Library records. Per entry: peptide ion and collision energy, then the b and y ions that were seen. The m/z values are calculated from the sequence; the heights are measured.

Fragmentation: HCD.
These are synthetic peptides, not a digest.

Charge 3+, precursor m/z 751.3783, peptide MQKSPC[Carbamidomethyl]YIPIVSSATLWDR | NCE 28
175.119; 14 "y1" | 260.106; 10 "b2" | 448.194; 22 "b7++" |
476.225; 10 "y3" | 504.736; 13 "b8++" | 553.262; 9 "b9++" |
589.309; 9 "y4" | 622.835; 41 "y11++" | 690.357; 22 "y5" |
761.394; 16 "y6" | 848.426; 22 "y7" | 895.380; 30 "b7" |
935.458; 68 "y8" | 1008.464; 42 "b8" | 1034.526; 61 "y9" |
1147.611; 12 "y10" | 1244.663; 100 "y11"

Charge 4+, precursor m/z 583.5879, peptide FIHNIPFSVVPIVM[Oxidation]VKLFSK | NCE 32
147.113; 3 "y1" | 234.145; 7 "y2" | 361.703; 8 "b6++" |
381.213; 2 "y3" | 393.239; 16 "y10+++" | 398.219; 3 "b3" |
478.753; 5 "b8++" | 484.286; 9 "y8++" | 494.297; 3 "y4" |
512.262; 10 "b4" | 528.287; 3 "b9++" | 540.828; 4 "y9++" |
589.354; 100 "y10++" | 622.392; 3 "y5" | 625.346; 27 "b5" |
626.348; 12 "b11++" | 638.888; 14 "y11++" | 721.461; 2 "y6" |
731.939; 4 "y13++" | 732.424; 3 "b13++" | 868.496; 5 "y7" |
869.467; 6 "b7" | 956.499; 7 "b8" | 967.565; 11 "y8" |
1055.567; 6 "b9" | 1080.649; 1 "y9" | 1177.701; 6 "y10"

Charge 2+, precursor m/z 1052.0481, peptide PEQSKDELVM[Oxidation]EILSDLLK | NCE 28
147.113; 29 "y1" | 227.103; 40 "b2" | 260.197; 32 "y2" |
355.161; 71 "b3" | 373.281; 41 "y3" | 442.193; 15 "b4" |
488.308; 32 "y4" | 570.288; 57 "b5" | 575.340; 52 "y5" |
651.798; 30 "b11++" | 685.315; 42 "b6" | 688.424; 60 "y6" |
708.340; 30 "b12++" | 814.358; 50 "b7" | 865.911; 100 "b15++" |
874.971; 26 "y15++" | 922.453; 42 "b16++" | 927.442; 55 "b8" |
939.000; 69 "y16++" | 978.995; 24 "b17++" | 1003.522; 45 "y17++" |
1026.510; 83 "b9" | 1077.586; 73 "y9" | 1176.654; 58 "y10" |
1415.672; 42 "b12" | 1418.781; 38 "y12" | 1528.756; 33 "b13" |
1533.808; 75 "y13" | 1730.815; 26 "b15" | 1748.935; 25 "y15" |
1843.899; 15 "b16"

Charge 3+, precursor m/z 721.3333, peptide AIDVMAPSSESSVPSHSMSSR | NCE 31
175.119; 5 "y1" | 185.128; 16 "b2" | 300.155; 41 "b3" |
349.183; 1 "y3" | 352.661; 2 "y6++" | 399.224; 9 "b4" |
444.703; 6 "y8++" | 480.223; 4 "y4" | 530.264; 2 "b5" |
567.255; 8 "y5" | 581.269; 3 "y11++" | 601.301; 2 "b6" |
645.791; 1 "y12++" | 689.307; 5 "y13++" | 732.823; 2 "y14++" |
781.349; 52 "y15++" | 791.346; 4 "y7" | 816.868; 18 "y16++" |
882.388; 7 "y17++" | 888.399; 100 "y8" | 931.922; 2 "y18++" |
987.468; 10 "y9" | 989.436; 3 "y19++" | 1074.500; 9 "y10" |
1161.532; 13 "y11" | 1290.574; 4 "y12" | 1377.606; 5 "y13" |
1464.638; 5 "y14" | 1561.691; 10 "y15"

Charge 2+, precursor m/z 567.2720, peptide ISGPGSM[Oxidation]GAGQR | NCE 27
175.119; 2 "y1" | 201.123; 9 "b2" | 258.145; 1 "b3" |
360.199; 5 "y3" | 431.236; 1 "y4" | 438.703; 60 "y9++" |
467.214; 100 "y10++" | 488.258; 9 "y5" | 510.730; 39 "y11++" |
635.293; 6 "y6" | 722.325; 6 "y7" | 774.345; 1 "b9" |
779.346; 6 "y8" | 876.399; 7 "y9" | 933.421; 16 "y10" |
1020.453; 11 "y11"

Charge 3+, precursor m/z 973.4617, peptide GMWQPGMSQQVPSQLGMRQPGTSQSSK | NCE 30
189.069; 4 "b2" | 234.145; 1 "y2" | 375.149; 21 "b3" |
449.235; 1 "y4" | 503.207; 8 "b4" | 536.267; 4 "y5" |
600.260; 1 "b5" | 632.309; 4 "y12++" | 637.315; 1 "y6" |
752.880; 1 "y14++" | 788.322; 3 "b7" | 791.389; 12 "y8" |
796.396; 3 "y15++" | 844.923; 49 "y16++" | 894.457; 12 "y17++" |
958.486; 7 "y18++" | 1022.516; 7 "y19++" | 1066.032; 15 "y20++" |
1075.549; 3 "y10" | 1131.552; 4 "y21++" | 1160.063; 7 "y22++" |
1192.059; 1 "b22++" | 1208.589; 100 "y23++" | 1230.539; 3 "b11" |
1263.611; 7 "y12" | 1376.695; 1 "y13" | 1688.839; 12 "y16"

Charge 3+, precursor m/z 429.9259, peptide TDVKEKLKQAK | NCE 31
147.113; 67 "y1" | 217.082; 48 "b2" | 218.150; 9 "y2" |
294.197; 6 "y5++" | 346.208; 9 "y3" | 358.245; 16 "y6++" |
422.766; 12 "y7++" | 471.785; 3 "b8++" | 474.303; 22 "y4" |
486.814; 64 "y8++" | 535.814; 8 "b9++" | 536.348; 100 "y9++" |
571.332; 8 "b10++" | 573.288; 6 "b5" | 587.388; 11 "y5" |
593.861; 59 "y10++" | 715.482; 8 "y6" | 844.525; 16 "y7"

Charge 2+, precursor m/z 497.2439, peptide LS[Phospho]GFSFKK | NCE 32
147.113; 88 "y1" | 275.208; 78 "y2" | 281.090; 10 "b2" |
328.692; 20 "y5++" | 422.276; 53 "y3" | 509.308; 100 "y4" |
656.377; 36 "y5" | 713.398; 67 "y6" | 880.396; 26 "y7"

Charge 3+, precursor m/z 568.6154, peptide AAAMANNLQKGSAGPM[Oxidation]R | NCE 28
143.081; 64 "b2" | 175.119; 8 "y1" | 214.119; 47 "b3" |
345.159; 13 "b4" | 410.211; 6 "y8++" | 416.196; 5 "b5" |
419.207; 17 "y3" | 476.229; 42 "y4" | 547.266; 36 "y5" |
579.290; 5 "b12++" | 587.803; 22 "y11++" | 614.809; 7 "b13++" |
634.298; 19 "y6" | 643.320; 10 "b14++" | 644.825; 28 "y12++" |
680.344; 100 "y13++" | 691.319; 83 "y7" | 745.864; 62 "y14++" |
781.382; 78 "y15++" | 816.901; 12 "y16++" | 1174.600; 6 "y11"